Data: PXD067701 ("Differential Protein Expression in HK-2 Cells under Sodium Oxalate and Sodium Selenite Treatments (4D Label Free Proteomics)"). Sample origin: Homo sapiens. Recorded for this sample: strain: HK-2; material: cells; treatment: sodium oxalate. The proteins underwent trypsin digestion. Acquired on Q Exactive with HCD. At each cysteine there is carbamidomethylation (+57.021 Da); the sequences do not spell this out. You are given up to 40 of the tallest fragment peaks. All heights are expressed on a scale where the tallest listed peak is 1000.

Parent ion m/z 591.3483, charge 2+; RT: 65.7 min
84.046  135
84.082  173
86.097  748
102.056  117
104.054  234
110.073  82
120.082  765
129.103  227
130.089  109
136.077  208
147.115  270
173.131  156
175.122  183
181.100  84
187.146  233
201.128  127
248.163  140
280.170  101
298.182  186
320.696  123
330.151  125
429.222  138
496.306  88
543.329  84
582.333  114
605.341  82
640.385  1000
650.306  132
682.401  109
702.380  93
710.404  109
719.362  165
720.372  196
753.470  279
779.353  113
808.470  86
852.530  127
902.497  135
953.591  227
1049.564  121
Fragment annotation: 86.097 = imm. L/I | 104.054 = imm. M | 175.122 = y(1) | 280.170 = int PTV-H2O | 298.182 = int PTV | 320.696 = y(6)++ | 330.151 = b(3) | 429.222 = b(4) | 543.329 = y(5) | 582.333 = p-H2O++ | 640.385 = y(6) | 753.470 = y(7) | 852.530 = y(8) | 953.591 = y(9)
Top hit: MPTVIPPGLTR - 0.99
Mods: none
Error: +15.4 ppm
Explained intensity: 46%
From protein: Splicing factor 1 (SF1, Q15637)
Location: 36-46
Observed mass: 1180.682 Da